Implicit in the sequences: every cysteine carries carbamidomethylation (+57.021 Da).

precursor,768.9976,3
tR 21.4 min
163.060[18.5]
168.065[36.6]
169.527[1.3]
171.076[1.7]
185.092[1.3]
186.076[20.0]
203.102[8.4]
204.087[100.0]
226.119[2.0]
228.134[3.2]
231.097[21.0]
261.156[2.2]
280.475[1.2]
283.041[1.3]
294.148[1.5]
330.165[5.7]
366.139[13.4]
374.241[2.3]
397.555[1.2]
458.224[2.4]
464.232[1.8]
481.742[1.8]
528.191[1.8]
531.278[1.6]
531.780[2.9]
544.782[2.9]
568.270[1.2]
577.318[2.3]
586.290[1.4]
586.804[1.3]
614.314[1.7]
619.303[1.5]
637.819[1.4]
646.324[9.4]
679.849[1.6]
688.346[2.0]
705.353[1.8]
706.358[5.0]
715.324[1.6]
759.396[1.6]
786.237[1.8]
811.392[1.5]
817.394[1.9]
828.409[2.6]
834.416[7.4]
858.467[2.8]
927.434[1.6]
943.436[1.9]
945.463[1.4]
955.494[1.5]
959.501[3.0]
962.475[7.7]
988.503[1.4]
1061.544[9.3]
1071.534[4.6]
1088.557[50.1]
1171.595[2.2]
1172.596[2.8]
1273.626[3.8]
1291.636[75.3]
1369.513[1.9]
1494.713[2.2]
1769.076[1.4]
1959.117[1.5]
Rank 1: TEVQQELN[+1216.4229]K
Match probability: 0.90
Formula: C91H153N15O53; Theoretical neutral mass: 2303.9738 Da; Explained intensity: 76%; Bonds covered: 5 of 8; From protein: Hexose-6-phosphate dehydrogenase/glucose 1-dehydrogenase (H6PD, A0A671WC99); Residues: 323-331; Precursor neutral mass: 2303.971 Da; Order not shown by the fragments: T1-E2, Q5-E6, N8-K9
Peak assignments: 204.087 -> ox HexNAc | 1291.636 -> Y1 | 1088.557 -> Y0 | 168.065 -> ox HexNAc-2H2O | 231.097 -> b2 | 186.076 -> ox HexNAc-H2O | 366.139 -> ox HexHexNAc | 646.324 -> Y1^2 | 203.102 -> a2 | 330.165 -> b3 | 228.134 -> internal VQ | 544.782 -> Y0^2 | 858.467 -> y7 | 828.409 -> b7 | 458.224 -> b4 | 374.241 -> y3 | 261.156 -> y2 | 1494.713 -> Y2 | 528.191 -> ox Hex2HexNAc | 614.314 -> y5-NH3 | 715.324 -> b6 | 759.396 -> y6 | 568.270 -> b5-H2O

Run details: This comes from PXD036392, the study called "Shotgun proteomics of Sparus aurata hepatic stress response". The analysed material came from Sparus aurata. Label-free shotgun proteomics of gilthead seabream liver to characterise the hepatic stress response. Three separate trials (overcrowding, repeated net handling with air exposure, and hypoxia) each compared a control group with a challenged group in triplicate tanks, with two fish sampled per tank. Proteins were subjected to digestion with trypsin. MS/MS acquired on Q Exactive.